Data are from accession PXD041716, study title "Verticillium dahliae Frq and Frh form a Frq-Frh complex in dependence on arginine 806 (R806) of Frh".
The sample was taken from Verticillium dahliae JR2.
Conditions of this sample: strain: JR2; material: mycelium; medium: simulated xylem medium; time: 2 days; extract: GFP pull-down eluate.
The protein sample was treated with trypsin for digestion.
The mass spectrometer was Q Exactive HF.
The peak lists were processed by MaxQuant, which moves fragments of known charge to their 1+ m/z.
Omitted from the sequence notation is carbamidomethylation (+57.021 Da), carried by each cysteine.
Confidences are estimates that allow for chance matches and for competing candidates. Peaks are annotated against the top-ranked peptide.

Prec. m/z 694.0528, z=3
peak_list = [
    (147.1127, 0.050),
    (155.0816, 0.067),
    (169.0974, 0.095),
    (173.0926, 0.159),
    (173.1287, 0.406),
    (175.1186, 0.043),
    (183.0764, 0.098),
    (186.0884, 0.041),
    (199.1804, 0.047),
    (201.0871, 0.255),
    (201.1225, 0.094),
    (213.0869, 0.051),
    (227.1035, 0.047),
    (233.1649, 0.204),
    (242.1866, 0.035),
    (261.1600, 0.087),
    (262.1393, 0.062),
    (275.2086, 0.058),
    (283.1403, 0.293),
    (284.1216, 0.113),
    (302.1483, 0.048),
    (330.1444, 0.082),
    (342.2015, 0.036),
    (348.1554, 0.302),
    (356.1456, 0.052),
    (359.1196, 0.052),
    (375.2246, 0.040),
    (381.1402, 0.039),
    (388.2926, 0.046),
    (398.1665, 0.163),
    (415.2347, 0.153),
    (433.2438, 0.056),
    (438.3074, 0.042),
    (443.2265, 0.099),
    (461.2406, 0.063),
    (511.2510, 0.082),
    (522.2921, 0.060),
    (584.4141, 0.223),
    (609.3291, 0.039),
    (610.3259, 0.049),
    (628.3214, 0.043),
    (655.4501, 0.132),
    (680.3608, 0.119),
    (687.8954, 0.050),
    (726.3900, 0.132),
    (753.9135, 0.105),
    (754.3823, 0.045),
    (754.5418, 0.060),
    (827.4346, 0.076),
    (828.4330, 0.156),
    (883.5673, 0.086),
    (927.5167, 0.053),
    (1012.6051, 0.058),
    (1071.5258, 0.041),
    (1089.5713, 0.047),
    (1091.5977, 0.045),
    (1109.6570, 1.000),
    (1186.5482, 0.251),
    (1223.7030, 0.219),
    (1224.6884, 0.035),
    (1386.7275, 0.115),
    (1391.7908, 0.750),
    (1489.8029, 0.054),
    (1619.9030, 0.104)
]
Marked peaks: y1 (147.11); internal-PA (169.10); a2 (173.09); b2-H2O (183.08); internal-AN (186.09); b2 (201.09); internal-DP (213.09); internal-PE (227.10); internal-FI-CO (233.16); internal-LK (242.19); internal-FI (261.16); y2 (275.21); internal-PAN (283.14); b3-H2O (330.14); internal-IID (342.20); b3 (348.16); internal-PEE (356.15); y3 (388.29); internal-DPAN (398.17); a4 (433.24); internal-PVLK (438.31); b4-H2O (443.23); b4 (461.24); y5 (584.41); y6 (655.45); y14++ (753.91); y8 (883.57); y9 (1012.61); y10 (1109.66); y11 (1223.70); y13 (1391.79); y14-NH3 (1489.80); y15 (1619.90)
Candidate: EAFIIDPANPEEVAPVLKK
Estimated confidence: high
Modified residues: none; Molecular formula: C96H154N22O29; Monoisotopic mass: 2079.1252 Da; Error: +5.5 ppm; Matched intensity: 66%; Bonds covered: 14 of 18; Measured neutral mass: 2079.137 Da; Order taken from the database: E1-A2, P7-A8, E12-V13, P15-V16